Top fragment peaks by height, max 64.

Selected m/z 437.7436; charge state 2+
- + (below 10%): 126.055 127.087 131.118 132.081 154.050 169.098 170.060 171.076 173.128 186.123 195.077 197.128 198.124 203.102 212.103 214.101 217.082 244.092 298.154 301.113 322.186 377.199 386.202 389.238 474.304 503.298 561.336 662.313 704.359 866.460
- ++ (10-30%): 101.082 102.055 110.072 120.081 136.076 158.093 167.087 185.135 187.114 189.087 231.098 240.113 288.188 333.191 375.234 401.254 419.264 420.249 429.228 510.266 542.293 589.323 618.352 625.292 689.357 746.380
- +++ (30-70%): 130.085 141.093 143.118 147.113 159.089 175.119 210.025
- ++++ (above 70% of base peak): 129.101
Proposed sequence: KGE[Carbamidomethyl]GIWK
Assignment confidence: moderate
Measured neutral mass: 873.473 Da
Peak assignments:
- y1, 147.113
- y2, 333.191
- y4, 503.298
- y5, 689.357
- y6, 746.380
- b2, 186.123
- b5, 542.293
- y1-H2O, 129.101
- y1-NH3, 130.085
- b2-NH3, 169.098
- prec-NH3++, 429.228
- internal GE[Carbamidomethyl]G, 301.113
- imm. W, 159.089

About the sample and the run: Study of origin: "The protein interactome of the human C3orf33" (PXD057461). Sample: Homo sapiens. RIPA/IP buffer lysis, anti-Flag M2 magnetic bead pull-down, 3xFlag peptide elution, reduction, alkylation, trypsin digestion, C18 desalting; LC-MS/MS on Q Exactive. Digest: trypsin. The mass spectrometer was Q Exactive.